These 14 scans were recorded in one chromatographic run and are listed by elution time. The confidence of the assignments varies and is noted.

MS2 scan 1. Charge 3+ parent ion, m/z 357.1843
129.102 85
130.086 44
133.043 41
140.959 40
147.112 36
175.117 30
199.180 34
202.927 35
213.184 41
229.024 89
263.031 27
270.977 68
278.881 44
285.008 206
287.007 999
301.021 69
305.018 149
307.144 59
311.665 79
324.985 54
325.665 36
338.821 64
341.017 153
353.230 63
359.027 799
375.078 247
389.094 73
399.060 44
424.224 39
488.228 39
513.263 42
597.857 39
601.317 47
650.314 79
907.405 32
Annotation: 129.102 = y_1-18 | 130.086 = y_1-17 | 133.043 = imm(C(cam)) | 147.112 = y_1 | 307.144 = y_2 | 325.665 = b_5^2 | 353.230 = b_3 | 513.263 = b_4 | 650.314 = b_5
Suggested sequence: RPVC(+57.02)HLC(+57.02)K (prob. 90%)

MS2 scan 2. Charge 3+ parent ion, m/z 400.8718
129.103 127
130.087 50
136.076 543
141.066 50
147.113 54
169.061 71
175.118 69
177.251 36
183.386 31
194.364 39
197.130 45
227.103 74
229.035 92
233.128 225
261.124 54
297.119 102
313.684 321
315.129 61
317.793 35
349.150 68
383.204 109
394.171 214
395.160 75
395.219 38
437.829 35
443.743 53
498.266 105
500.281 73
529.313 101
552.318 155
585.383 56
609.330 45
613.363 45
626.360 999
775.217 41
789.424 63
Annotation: 129.103 = y_1-18 | 130.087 = y_1-17 | 136.076 = imm(Y) | 147.113 = y_1 | 169.061 = b_2-17 | 227.103 = internal EP | 233.128 = internal PY-28 | 261.124 = internal PY | 297.119 = b_3-18 | 313.684 = y_5^2 | 315.129 = b_3 | 383.204 = internal PER | 394.171 = b_4-18 | 395.160 = b_4-17 | 395.219 = y_6^2 | 443.743 = y_7^2 | 529.313 = y_4 | 609.330 = y_5-17 | 626.360 = y_5 | 789.424 = y_6
Suggested sequence: QGEPYPERPK (prob. 99%)

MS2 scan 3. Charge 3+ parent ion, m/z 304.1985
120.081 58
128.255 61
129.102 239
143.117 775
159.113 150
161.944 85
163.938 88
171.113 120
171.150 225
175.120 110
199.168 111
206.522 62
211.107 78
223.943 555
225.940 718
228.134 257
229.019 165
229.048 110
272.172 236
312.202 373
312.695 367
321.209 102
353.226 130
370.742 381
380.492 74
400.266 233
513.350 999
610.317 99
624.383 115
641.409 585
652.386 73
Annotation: 143.117 = a_2 | 171.113 = b_2 | 175.120 = y_1 | 228.134 = internal VQ | 272.172 = y_2 | 312.695 = y_5-17^2 | 321.209 = y_5^2 | 370.742 = y_6^2 | 400.266 = y_3 | 513.350 = y_4 | 624.383 = y_5-17 | 641.409 = y_5
Suggested sequence: AVVQLKPR (prob. 99%)

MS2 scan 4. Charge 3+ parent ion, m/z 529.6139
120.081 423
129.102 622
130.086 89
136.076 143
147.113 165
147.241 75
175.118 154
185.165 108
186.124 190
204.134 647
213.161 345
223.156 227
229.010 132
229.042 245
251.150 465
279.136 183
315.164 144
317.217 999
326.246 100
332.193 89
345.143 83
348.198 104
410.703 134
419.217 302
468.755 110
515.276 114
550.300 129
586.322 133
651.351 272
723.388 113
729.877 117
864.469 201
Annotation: 120.081 = imm(F) | 129.102 = y_1-18 | 130.086 = y_1-17 | 147.113 = y_1 | 186.124 = y_2-18 | 204.134 = y_2 | 223.156 = internal LH-28 | 251.150 = internal LH | 315.164 = y_3-17 | 332.193 = y_3 | 345.143 = internal SEQ | 410.703 = b_7-17^2 | 419.217 = b_7^2 | 468.755 = b_8^2 | 550.300 = y_5 | 586.322 = b_5 | 651.351 = y_6 | 723.388 = b_6 | 729.877 = y_13^2 | 864.469 = y_8
Suggested sequence: KSEQLHNVTAFQGK (prob. 99%)

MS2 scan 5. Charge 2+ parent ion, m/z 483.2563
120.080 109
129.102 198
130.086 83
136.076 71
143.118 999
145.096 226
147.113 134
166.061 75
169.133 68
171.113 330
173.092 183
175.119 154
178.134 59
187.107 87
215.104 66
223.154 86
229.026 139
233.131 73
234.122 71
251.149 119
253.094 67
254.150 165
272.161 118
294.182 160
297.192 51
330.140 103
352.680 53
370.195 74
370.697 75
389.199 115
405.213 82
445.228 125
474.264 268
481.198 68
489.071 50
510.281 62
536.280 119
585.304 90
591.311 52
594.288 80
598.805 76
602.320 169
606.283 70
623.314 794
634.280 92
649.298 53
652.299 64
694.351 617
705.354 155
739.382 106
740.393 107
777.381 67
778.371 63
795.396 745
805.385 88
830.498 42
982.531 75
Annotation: 120.080 = imm(F) | 129.102 = y_1-18 | 130.086 = y_1-17 | 143.118 = a_2 | 145.096 = internal TA-28 | 147.113 = y_1 | 171.113 = b_2 | 173.092 = internal TA | 254.150 = b_3-18 | 272.161 = b_3 | 294.182 = y_2 | 330.140 = internal SNQ | 389.199 = y_7-18^2 | 405.213 = y_3-17 | 536.280 = y_4 | 606.283 = y_5-17 | 623.314 = y_5 | 694.351 = y_6 | 777.381 = y_7-18 | 778.371 = y_7-17 | 795.396 = y_7
Suggested sequence: GLTASNQFK (prob. 99%)

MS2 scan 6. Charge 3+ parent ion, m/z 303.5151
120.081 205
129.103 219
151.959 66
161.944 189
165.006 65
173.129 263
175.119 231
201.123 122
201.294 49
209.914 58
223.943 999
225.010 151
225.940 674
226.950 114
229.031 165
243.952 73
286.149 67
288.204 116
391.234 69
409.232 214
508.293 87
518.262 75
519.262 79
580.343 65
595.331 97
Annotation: 173.129 = a_2 | 175.119 = y_1 | 201.123 = b_2 | 409.232 = y_3 | 508.293 = y_4 | 595.331 = y_5
Suggested sequence: TVLSVPHR (prob. 99%)

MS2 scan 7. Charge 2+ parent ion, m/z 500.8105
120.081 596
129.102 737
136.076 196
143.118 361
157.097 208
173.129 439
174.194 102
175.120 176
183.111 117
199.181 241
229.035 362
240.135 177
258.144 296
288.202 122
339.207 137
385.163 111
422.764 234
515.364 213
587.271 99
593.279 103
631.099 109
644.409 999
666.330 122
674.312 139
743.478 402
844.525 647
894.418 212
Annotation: 129.102 = a_2 | 157.097 = b_2 | 240.135 = b_3-18 | 258.144 = b_3 | 422.764 = y_7^2 | 515.364 = y_4 | 644.409 = y_5 | 743.478 = y_6 | 844.525 = y_7
Suggested sequence: GVTVEVIRK (prob. 99%)

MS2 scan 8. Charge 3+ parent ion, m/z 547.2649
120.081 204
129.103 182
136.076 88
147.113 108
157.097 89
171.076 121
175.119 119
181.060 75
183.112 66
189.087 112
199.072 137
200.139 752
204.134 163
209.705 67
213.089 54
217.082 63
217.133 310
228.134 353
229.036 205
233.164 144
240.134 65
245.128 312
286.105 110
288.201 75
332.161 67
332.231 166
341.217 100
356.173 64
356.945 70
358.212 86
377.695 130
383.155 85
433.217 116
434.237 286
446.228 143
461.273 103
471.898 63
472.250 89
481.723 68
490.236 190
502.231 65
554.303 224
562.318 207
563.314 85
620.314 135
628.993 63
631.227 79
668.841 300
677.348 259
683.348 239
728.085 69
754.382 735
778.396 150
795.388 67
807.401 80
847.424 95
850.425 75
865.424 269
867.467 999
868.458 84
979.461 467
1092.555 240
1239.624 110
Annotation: 120.081 = imm(F) | 129.103 = y_1-18 | 147.113 = y_1 | 189.087 = a_2 | 199.072 = b_2-18 | 204.134 = y_2 | 217.082 = b_2 | 286.105 = b_3-18 | 332.161 = internal SPF | 332.231 = y_3 | 358.212 = internal PFI | 383.155 = b_4-18 | 433.217 = y_8^2 | 446.228 = y_12^3 | 461.273 = y_4 | 481.723 = y_9-17^2 | 490.236 = y_9^2 | 562.318 = y_5 | 620.314 = y_11^2 | 668.841 = y_12^2 | 677.348 = y_6 | 778.396 = y_7 | 847.424 = y_8-18 | 865.424 = y_8 | 1092.555 = y_10 | 1239.624 = y_11
Suggested sequence: ESSPFINSTDTEKGK (prob. 99%)
Another precursor seems to contribute: NIIAEHEIR, 2+, precursor 547.80. Ions: 175.119 = y_1 | 228.134 = b_2 | 288.201 = y_2 | 341.217 = b_3 | 554.303 = y_4 | 683.348 = y_5 | 754.382 = y_6 | 807.401 = b_7 | 867.467 = y_7

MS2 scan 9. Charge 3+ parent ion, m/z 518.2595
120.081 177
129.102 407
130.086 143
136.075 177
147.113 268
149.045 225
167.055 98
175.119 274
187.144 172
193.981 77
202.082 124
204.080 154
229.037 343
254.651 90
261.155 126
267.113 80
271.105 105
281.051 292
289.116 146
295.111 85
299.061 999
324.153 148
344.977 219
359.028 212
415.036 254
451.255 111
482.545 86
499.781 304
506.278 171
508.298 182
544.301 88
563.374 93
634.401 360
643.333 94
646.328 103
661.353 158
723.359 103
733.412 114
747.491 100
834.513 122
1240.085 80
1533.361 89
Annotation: 175.119 = y_1 | 204.080 = a_2 | 254.651 = y_4^2 | 451.255 = y_9^2 | 499.781 = y_10^2 | 508.298 = y_4 | 661.353 = y_13^2 | 733.412 = y_7
Suggested sequence: C(+57.02)APPEPPAGPAPHVR (prob. 90%)

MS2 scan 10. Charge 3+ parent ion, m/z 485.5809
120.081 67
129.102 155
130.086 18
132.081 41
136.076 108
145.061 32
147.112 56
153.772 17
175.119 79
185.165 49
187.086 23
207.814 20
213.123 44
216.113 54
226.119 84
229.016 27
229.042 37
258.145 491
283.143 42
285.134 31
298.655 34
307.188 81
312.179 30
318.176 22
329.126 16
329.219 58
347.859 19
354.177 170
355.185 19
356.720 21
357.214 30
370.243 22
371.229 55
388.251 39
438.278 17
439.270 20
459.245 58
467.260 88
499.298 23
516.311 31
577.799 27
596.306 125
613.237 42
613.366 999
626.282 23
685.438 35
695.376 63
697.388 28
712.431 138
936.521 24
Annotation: 120.081 = imm(F) | 129.102 = b_2^2 | 175.119 = y_1 | 298.655 = y_4^2 | 459.245 = y_3 | 596.306 = y_4
Suggested sequence: KKLVDDC(+57.02)HHFR (prob. 90%)

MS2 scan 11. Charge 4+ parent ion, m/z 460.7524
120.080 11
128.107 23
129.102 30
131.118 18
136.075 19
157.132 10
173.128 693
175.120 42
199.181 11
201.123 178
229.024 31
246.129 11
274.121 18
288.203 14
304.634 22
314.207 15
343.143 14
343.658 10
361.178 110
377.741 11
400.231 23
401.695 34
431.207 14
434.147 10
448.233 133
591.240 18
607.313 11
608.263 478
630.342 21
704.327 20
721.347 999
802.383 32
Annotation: no assignments
Suggested sequence: none found

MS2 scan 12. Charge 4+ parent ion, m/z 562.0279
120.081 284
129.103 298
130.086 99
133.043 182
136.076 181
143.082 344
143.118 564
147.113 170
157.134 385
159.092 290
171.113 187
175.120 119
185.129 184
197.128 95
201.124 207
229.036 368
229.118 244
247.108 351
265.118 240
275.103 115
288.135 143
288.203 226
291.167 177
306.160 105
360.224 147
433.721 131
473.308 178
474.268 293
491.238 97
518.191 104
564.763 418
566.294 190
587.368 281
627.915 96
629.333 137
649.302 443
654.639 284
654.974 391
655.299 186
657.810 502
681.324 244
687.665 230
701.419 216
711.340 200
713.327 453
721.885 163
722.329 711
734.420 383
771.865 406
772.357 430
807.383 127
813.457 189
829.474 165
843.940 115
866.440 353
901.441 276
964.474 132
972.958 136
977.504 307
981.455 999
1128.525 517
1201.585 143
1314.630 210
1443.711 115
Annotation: 120.081 = imm(F) | 133.043 = imm(C(cam)) | 157.134 = a_2 | 175.120 = y_1 | 185.129 = b_2 | 288.203 = y_2 | 474.268 = y_4 | 654.639 = y_16^3 | 654.974 = y_16^3+i | 687.665 = y_17^3 | 711.340 = y_18^3 | 721.885 = y_12^2 | 734.420 = y_6 | 901.441 = y_15^2 | 977.504 = y_8 | 981.455 = y_16^2 | 1201.585 = y_10
Suggested sequence: IAVC(+57.02)DEDKLSHNEFIGEIR (prob. 99%)
Another precursor seems to contribute: EYQDLLNVK, 2+, precursor 561.29. Ions: 147.113 = y_1 | 360.224 = y_3 | 473.308 = y_4 | 701.419 = y_6 | 829.474 = y_7

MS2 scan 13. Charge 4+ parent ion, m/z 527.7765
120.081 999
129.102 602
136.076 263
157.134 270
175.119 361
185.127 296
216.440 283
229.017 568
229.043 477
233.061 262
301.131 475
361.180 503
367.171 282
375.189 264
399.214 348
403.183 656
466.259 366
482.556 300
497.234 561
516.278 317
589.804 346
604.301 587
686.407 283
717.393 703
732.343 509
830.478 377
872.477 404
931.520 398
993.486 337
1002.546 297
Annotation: 120.081 = imm(F) | 157.134 = internal IA-28 | 175.119 = y_1 | 185.127 = internal IA | 361.180 = y_3 | 375.189 = a_4 | 403.183 = b_4 | 466.259 = y_8^2 | 497.234 = b_9^2 | 516.278 = b_5 | 604.301 = y_5 | 717.393 = y_6 | 732.343 = b_7 | 830.478 = y_7 | 931.520 = y_8 | 1002.546 = y_9
Suggested sequence: GHAHLTDFNIATIIKDGER (prob. 99%)

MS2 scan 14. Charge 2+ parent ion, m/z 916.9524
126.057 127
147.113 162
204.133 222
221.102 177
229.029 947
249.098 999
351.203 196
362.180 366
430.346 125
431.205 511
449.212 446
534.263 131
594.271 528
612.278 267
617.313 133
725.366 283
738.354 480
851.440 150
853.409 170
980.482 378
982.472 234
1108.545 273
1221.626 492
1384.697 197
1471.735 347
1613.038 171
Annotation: 147.113 = y_1 | 204.133 = y_2 | 221.102 = a_2 | 249.098 = b_2 | 351.203 = y_3 | 362.180 = b_3 | 431.205 = b_4-18 | 449.212 = b_4 | 594.271 = b_5-18 | 612.278 = b_5 | 725.366 = b_6 | 738.354 = y_7 | 851.440 = y_8 | 853.409 = b_7 | 980.482 = y_9 | 982.472 = b_8 | 1108.545 = y_10 | 1221.626 = y_11 | 1384.697 = y_12 | 1471.735 = y_13
Suggested sequence: (-17.03)-QHLSYLQEIGSGWFGK (prob. 99%)

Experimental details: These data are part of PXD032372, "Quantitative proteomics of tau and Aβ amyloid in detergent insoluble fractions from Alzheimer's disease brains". Species sampled: Homo sapiens. Experimental condition: material: frontal cortex; clinical group: Alzheimer's disease. Protease: trypsin. Mass spectrometer Orbitrap Eclipse, fragmentation HCD.